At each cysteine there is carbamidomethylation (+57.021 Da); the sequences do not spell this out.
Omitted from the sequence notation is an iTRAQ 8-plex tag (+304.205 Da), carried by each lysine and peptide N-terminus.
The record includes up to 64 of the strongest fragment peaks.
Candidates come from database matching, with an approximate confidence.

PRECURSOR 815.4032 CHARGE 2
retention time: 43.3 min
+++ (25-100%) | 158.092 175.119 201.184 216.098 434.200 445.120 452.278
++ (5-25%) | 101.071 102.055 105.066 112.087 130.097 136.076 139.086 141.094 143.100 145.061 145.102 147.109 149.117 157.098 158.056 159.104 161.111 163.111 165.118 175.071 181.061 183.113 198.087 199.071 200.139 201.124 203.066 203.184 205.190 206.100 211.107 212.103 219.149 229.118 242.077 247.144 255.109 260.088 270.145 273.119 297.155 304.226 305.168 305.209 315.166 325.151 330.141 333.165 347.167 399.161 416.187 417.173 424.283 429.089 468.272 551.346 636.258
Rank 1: FVSQVESDSGDR
Confidence in the match: near certain
Alternative assignments: none found
Theoretical neutral mass: 1628.7949 Da
Precursor error: -1.9 ppm
Share of listed intensity explained: 44%
Cleavages seen: 6 of 11
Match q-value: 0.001
Protein: Hexokinase-4 (Gck, P17712)
Fragment matches: 101.07 [immonium Q], 102.06 [immonium E], 112.09 [immonium R-NH3], 158.09 [y1-NH3], 175.12 [y1], 242.08 [internal-DSG-H2O], 260.09 [internal-DSG], 273.12 [y2-NH3], 297.16 [internal-VSQ-H2O], 305.21 [whole tag], 315.17 [internal-VSQ], 330.14 [y3-NH3], 347.17 [y3], 416.19 [y4-H2O], 417.17 [y4-NH3], 424.28 [a1], 434.20 [y4], 452.28 [b1], 551.35 [b2], 636.26 [y6]

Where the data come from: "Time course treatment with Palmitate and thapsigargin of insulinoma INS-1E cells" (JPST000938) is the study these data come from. Biological source: Rattus rattus. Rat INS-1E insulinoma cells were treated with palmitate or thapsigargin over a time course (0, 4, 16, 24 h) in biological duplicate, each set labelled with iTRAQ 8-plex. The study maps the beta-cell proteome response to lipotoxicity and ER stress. Recorded for this sample: material: INS-1E insulinoma cells; strain: INS-1E. Proteolysis: trypsin. The peptide ions were fragmented by HCD; the mass spectrometer was LTQ Orbitrap Velos.